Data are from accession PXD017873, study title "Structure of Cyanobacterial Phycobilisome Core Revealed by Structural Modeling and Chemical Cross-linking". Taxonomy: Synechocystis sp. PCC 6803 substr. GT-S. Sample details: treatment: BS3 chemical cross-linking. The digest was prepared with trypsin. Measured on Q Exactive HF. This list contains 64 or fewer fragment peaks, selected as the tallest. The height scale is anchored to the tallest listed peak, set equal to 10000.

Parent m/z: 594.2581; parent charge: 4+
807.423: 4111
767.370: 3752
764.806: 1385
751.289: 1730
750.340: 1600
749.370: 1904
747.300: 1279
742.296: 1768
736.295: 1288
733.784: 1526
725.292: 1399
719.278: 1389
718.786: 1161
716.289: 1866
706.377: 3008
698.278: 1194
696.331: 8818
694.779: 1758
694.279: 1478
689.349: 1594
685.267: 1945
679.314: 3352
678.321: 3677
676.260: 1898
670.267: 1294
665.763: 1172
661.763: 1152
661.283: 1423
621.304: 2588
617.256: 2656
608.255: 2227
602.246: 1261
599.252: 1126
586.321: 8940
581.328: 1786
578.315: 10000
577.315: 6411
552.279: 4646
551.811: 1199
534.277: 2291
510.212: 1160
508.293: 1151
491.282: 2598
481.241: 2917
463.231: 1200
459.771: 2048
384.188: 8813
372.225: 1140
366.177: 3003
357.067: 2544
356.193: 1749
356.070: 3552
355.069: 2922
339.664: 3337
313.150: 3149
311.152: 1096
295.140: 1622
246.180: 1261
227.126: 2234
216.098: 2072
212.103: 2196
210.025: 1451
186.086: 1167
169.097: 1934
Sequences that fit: {"APNTPASGANGDGSMSQTQSGSTVK and an aluminium ion in place of three protons (+23.958 Da), position not fixed by the fragments": "90%"}
Annotated peaks: 246.180 y2; 491.282 y5; 578.315 y6; 706.377 y7; 807.423 y8; 169.097 b2; 384.188 b4; 481.241 b5; 552.279 b6; 696.331 b8; 767.370 b9; 689.349 y7-NH3; 366.177 b4-H2O; 463.231 b5-H2O; 621.304 b7-H2O; 678.321 b8-H2O; 750.340 b9-NH3; 356.193 a4; 186.086 int. AN; 212.103 int. PN; 216.098 int. NT; 295.140 int. PNT-H2O; 313.150 int. PNT